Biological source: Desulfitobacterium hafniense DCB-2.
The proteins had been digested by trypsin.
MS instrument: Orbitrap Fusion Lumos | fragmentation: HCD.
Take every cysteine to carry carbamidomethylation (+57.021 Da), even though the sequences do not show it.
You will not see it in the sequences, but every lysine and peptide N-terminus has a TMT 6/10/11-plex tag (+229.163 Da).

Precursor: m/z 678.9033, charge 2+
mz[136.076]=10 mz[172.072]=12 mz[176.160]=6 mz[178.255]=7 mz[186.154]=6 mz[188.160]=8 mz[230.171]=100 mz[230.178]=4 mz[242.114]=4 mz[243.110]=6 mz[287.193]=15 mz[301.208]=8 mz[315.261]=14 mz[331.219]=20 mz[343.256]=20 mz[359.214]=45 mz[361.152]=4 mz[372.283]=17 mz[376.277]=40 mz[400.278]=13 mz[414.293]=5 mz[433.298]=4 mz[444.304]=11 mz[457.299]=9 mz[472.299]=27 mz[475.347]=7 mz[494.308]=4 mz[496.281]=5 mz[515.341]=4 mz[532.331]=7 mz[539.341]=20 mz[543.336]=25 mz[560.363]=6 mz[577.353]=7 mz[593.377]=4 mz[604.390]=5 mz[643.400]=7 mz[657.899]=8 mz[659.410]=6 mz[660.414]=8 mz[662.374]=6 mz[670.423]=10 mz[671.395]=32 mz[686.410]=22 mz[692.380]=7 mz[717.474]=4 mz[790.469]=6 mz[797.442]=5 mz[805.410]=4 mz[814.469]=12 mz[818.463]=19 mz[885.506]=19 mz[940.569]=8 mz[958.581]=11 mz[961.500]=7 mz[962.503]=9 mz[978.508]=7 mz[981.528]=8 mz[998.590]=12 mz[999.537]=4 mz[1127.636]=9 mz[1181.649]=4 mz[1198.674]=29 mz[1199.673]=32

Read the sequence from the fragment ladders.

The 2+ precursor ion, m/z 678.9033, has neutral mass 1355.792 Da.

y ladder, read from the C-terminal end, beginning with water plus a proton (19.018):
y1 376.277: +357.259 = K(+229.16)
y2 539.341: +163.064 = Y
y3 686.410: +147.069 = F
y4 814.469: +128.059 = Q
y5 885.506: +71.037 = A
y6 998.590: +113.084 = L/I
Intact peptide (MH+) less the final y ion: 358.21 = E with the terminal +229.16

For the b series, read from the N-terminus and start from a proton (1.007):
b1 359.214: +358.207 = E with the terminal +229.16
b2 472.299: +113.085 = L/I
b3 543.336: +71.037 = A
b4 671.395: +128.059 = Q
b5 818.463: +147.068 = F
b6 981.528: +163.065 = Y
Whole peptide (MH+, less water) minus the last b ion: 357.26 = K(+229.16)

The matching sequence is ELAQFYK, which has a calculated mass of 1355.785 Da. The mass differences alone cannot distinguish L from I.

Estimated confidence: secure
Peak assignments: immonium Y at 136.076; tag ion at 230.171; a(1) at 331.219; b(1) at 359.214; y(1) at 376.277; a(2) at 444.304; b(2) at 472.299; a(3) at 515.341; y(2) at 539.341; b(3) at 543.336; a(4) at 643.400; b(4) at 671.395; y(3) at 686.410; a(5) at 790.469; y(4)-NH3 at 797.442; y(4) at 814.469; b(5) at 818.463; y(5) at 885.506; b(6) at 981.528; y(6) at 998.590